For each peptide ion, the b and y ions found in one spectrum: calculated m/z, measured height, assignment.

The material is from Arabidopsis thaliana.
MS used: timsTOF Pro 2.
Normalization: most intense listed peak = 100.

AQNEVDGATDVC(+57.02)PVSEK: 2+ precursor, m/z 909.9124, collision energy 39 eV
Peak: 314.146, Intensity: 92 [b3] / Peak: 363.187, Intensity: 76 [y3] / Peak: 462.256, Intensity: 48 [y4] / Peak: 542.257, Intensity: 40 [b5]
Peak: 559.309, Intensity: 68 [y5] / Peak: 719.339, Intensity: 74 [y6] / Peak: 785.342, Intensity: 37 [b8] / Peak: 1001.417, Intensity: 57 [b10]
Peak: 1034.482, Intensity: 100 [y9] / Peak: 1100.485, Intensity: 49 [b11] / Peak: 1105.519, Intensity: 17 [y10] / Peak: 1162.541, Intensity: 6 [y11]
Peak: 1260.516, Intensity: 33 [b12] / Peak: 1277.568, Intensity: 37 [y12] / Peak: 1376.636, Intensity: 41 [y13] / Peak: 1505.679, Intensity: 34 [y14]

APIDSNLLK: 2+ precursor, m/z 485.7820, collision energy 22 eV
Peak: 574.356, Intensity: 15 [y5] / Peak: 689.383, Intensity: 100 [y6] / Peak: 711.367, Intensity: 63 [b7] / Peak: 802.467, Intensity: 80 [y7]
Peak: 824.451, Intensity: 27 [b8] / Peak: 899.520, Intensity: 57 [y8]

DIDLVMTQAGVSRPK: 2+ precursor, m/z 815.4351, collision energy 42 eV
Peak: 344.145, Intensity: 83 [b3] / Peak: 400.267, Intensity: 87 [y3] / Peak: 457.229, Intensity: 91 [b4] / Peak: 556.298, Intensity: 71 [b5]
Peak: 643.389, Intensity: 85 [y6] / Peak: 714.426, Intensity: 24 [y7] / Peak: 842.484, Intensity: 100 [y8] / Peak: 943.532, Intensity: 72 [y9]
Peak: 1074.572, Intensity: 34 [y10] / Peak: 1173.641, Intensity: 26 [y11]

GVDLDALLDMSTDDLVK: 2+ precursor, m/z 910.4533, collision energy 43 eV
Peak: 272.124, Intensity: 56 [b3] / Peak: 474.292, Intensity: 30 [y4] / Peak: 500.235, Intensity: 54 [b5] / Peak: 571.272, Intensity: 35 [b6]
Peak: 589.319, Intensity: 13 [y5] / Peak: 684.356, Intensity: 41 [b7] / Peak: 690.367, Intensity: 24 [y6] / Peak: 777.399, Intensity: 31 [y7]
Peak: 908.439, Intensity: 41 [y8] / Peak: 912.467, Intensity: 38 [b9] / Peak: 1023.466, Intensity: 100 [y9] / Peak: 1043.508, Intensity: 38 [b10]
Peak: 1136.550, Intensity: 39 [y10] / Peak: 1249.634, Intensity: 19 [y11] / Peak: 1320.672, Intensity: 25 [y12] / Peak: 1435.698, Intensity: 19 [y13]

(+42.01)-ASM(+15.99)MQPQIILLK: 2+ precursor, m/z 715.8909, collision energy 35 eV
Peak: 348.122, Intensity: 64 [b3] / Peak: 373.281, Intensity: 41 [y3] / Peak: 479.163, Intensity: 88 [b4] / Peak: 486.365, Intensity: 89 [y4]
Peak: 599.449, Intensity: 9 [y5] / Peak: 607.221, Intensity: 100 [b5] / Peak: 824.560, Intensity: 75 [y7] / Peak: 832.333, Intensity: 94 [b7]
Peak: 945.417, Intensity: 30 [b8] / Peak: 952.619, Intensity: 41 [y8] / Peak: 1058.501, Intensity: 41 [b9] / Peak: 1083.659, Intensity: 35 [y9]
Peak: 1230.695, Intensity: 22 [y10]

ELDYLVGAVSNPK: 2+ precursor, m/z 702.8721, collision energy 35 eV
Peak: 358.161, Intensity: 44 [b3] / Peak: 358.208, Intensity: 90 [y3] / Peak: 445.241, Intensity: 64 [y4] / Peak: 521.224, Intensity: 62 [b4]
Peak: 544.309, Intensity: 44 [y5] / Peak: 615.346, Intensity: 32 [y6] / Peak: 634.308, Intensity: 18 [b5] / Peak: 672.367, Intensity: 93 [y7]
Peak: 771.436, Intensity: 100 [y8] / Peak: 861.435, Intensity: 83 [b8] / Peak: 884.520, Intensity: 63 [y9] / Peak: 1047.583, Intensity: 39 [y10]
Peak: 1162.610, Intensity: 30 [y11]

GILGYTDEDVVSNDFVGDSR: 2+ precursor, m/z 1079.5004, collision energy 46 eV
Peak: 504.282, Intensity: 82 [b5] / Peak: 533.268, Intensity: 69 [y5] / Peak: 996.438, Intensity: 100 [y9] / Peak: 1162.563, Intensity: 74 [b11]
Peak: 1309.602, Intensity: 47 [y12] / Peak: 1654.719, Intensity: 34 [y15]

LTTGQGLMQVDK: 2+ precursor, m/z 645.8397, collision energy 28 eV
Peak: 361.208, Intensity: 81 [y3] / Peak: 489.267, Intensity: 53 [y4] / Peak: 501.267, Intensity: 62 [b5] / Peak: 558.288, Intensity: 24 [b6]
Peak: 620.307, Intensity: 88 [y5] / Peak: 790.413, Intensity: 88 [y7] / Peak: 802.413, Intensity: 72 [b8] / Peak: 918.471, Intensity: 71 [y8]
Peak: 975.493, Intensity: 100 [y9] / Peak: 1076.541, Intensity: 66 [y10] / Peak: 1177.588, Intensity: 65 [y11]

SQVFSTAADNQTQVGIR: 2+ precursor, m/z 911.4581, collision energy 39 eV
Peak: 345.224, Intensity: 88 [y3] / Peak: 444.293, Intensity: 43 [y4] / Peak: 650.314, Intensity: 77 [b6] / Peak: 673.399, Intensity: 62 [y6]
Peak: 801.458, Intensity: 49 [y7] / Peak: 915.501, Intensity: 34 [y8] / Peak: 1030.528, Intensity: 68 [y9] / Peak: 1101.565, Intensity: 100 [y10]
Peak: 1149.517, Intensity: 40 [b11] / Peak: 1172.602, Intensity: 38 [y11] / Peak: 1273.650, Intensity: 64 [y12] / Peak: 1507.750, Intensity: 84 [y14]

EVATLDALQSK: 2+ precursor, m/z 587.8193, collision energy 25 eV
Peak: 234.145, Intensity: 63 [y2] / Peak: 401.203, Intensity: 24 [b4] / Peak: 514.287, Intensity: 49 [b5] / Peak: 629.314, Intensity: 63 [b6]
Peak: 661.352, Intensity: 79 [y6] / Peak: 700.351, Intensity: 47 [b7] / Peak: 774.436, Intensity: 100 [y7] / Peak: 875.483, Intensity: 67 [y8]
Peak: 946.520, Intensity: 83 [y9]

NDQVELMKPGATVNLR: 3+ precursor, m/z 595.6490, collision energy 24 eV
Peak: 358.136, Intensity: 100 [b3] / Peak: 457.204, Intensity: 30 [b4] / Peak: 543.808, Intensity: 49 [y10++] / Peak: 586.247, Intensity: 91 [b5]
Peak: 592.292, Intensity: 58 [b11++] / Peak: 602.362, Intensity: 36 [y5] / Peak: 664.871, Intensity: 85 [y12++] / Peak: 714.406, Intensity: 62 [y13++]
Peak: 778.435, Intensity: 73 [y14++] / Peak: 827.473, Intensity: 73 [y8]

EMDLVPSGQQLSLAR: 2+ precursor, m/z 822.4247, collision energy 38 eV
Peak: 246.156, Intensity: 63 [y2] / Peak: 376.117, Intensity: 72 [b3] / Peak: 489.201, Intensity: 76 [b4] / Peak: 559.356, Intensity: 34 [y5]
Peak: 815.473, Intensity: 41 [y7] / Peak: 872.495, Intensity: 34 [y8] / Peak: 1056.580, Intensity: 100 [y10] / Peak: 1155.648, Intensity: 23 [y11]